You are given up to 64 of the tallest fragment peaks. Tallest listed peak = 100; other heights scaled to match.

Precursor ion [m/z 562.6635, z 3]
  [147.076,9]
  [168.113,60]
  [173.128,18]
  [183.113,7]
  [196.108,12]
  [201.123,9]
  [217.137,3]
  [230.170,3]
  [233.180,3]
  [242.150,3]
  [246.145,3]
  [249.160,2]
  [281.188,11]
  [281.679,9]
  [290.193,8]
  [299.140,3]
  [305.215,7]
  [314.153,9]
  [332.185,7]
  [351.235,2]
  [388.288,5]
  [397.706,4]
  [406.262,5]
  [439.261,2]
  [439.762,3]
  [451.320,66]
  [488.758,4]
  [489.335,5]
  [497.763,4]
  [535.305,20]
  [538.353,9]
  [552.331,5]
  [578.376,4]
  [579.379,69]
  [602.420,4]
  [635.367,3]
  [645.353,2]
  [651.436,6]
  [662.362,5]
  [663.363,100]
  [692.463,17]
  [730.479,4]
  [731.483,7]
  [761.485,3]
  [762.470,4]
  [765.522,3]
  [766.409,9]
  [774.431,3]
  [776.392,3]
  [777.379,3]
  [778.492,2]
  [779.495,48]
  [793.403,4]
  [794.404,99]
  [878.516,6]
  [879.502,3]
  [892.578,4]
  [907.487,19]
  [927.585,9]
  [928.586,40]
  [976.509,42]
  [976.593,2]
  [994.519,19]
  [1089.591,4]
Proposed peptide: [TMTpro]-TEQMISIQK[TMTpro]
Probability correct: 0.99
Lower-ranked matches: none close
Modified residues: a TMTpro tag on the N-terminus and a TMTpro tag on K9; Intensity explained: 69%; Backbone bonds with an ion: 8 of 8; Source protein: Ephexin-1 (Ngef, Q8CHT1); Residues: 464-472; Neutral mass: 1684.969 Da; Residues whose order the peaks leave open: none
Marked peaks: 663.363 (b3) | 794.404 (b4) | 579.379 (y2) | 451.320 (y1) | 779.495 (y4) | 976.509 (b6-18) | 535.305 (b2) | 907.487 (b5) | 994.519 (b6) | 173.128 (int. IS-28) | 692.463 (y3) | 281.679 (y2-17(2+)) | 201.123 (int. IS) | 766.409 (a4) | 290.193 (y2(2+)) | 305.215 (whole tag) | 183.113 (int. IS-18) | 406.262 (b1) | 762.470 (y4-17) | 892.578 (y5) | 1089.591 (b7-18) | 777.379 (b4-17) | 635.367 (a3) | 776.392 (b4-18) | 242.150 (int. IQ) | 761.485 (y4-18) | 645.353 (b3-18)

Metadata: The biological material was derived from Mus musculus. The sample: extract: streptavidin-enriched biotinylated proteins; fraction: fraction 7. Protein cleavage by trypsin. The fragmentation method was HCD.